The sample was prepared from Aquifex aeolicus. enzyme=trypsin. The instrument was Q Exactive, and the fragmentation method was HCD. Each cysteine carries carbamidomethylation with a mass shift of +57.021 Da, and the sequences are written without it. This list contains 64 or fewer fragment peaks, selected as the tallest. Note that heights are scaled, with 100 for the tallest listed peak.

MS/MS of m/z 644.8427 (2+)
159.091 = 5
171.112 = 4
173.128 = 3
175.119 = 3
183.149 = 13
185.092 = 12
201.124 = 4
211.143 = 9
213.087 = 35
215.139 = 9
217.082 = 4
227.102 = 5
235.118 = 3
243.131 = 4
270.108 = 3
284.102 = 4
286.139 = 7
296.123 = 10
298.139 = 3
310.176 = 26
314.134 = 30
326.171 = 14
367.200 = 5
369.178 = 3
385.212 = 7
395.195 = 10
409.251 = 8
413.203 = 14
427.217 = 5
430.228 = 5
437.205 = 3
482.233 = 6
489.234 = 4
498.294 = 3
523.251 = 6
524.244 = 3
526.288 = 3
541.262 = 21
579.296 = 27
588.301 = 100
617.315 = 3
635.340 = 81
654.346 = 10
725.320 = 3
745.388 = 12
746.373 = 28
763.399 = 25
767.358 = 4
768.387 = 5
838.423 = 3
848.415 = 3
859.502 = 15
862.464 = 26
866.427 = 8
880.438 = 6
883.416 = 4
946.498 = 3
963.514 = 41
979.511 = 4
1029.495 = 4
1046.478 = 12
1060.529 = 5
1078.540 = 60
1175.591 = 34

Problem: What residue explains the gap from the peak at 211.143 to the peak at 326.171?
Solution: The gap is 115.028, which matches aspartate (D), residue mass 115.027.

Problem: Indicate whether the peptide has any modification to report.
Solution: No, nothing to report.

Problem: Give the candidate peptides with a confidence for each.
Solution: IPDTVQPEVYK
Estimated probability: 99%

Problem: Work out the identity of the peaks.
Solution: y10^2 = 588.301; y5 = 635.340; y9 = 1078.540; y8 = 963.514; int PD = 213.087; y10 = 1175.591; int PDT = 314.134; y6-NH3 = 746.373; y10-H2O^2 = 579.296; y2 = 310.176; y7 = 862.464; y6 = 763.399; int PDTVQ = 541.262; b3 = 326.171; int PDTV = 413.203; a2 = 183.149; int PD-CO = 185.092; y6-H2O = 745.388; b6 = 654.346; int PDT-H2O = 296.123; b2 = 211.143; b8 = 880.438; y9-H2O = 1060.529; int PE = 227.102; b4 = 427.217; int PEVY = 489.234; b9 = 979.511; int DT = 217.082; int TV = 201.124; b5 = 526.288; y8-NH3 = 946.498; int TV-CO = 173.128; a5 = 498.294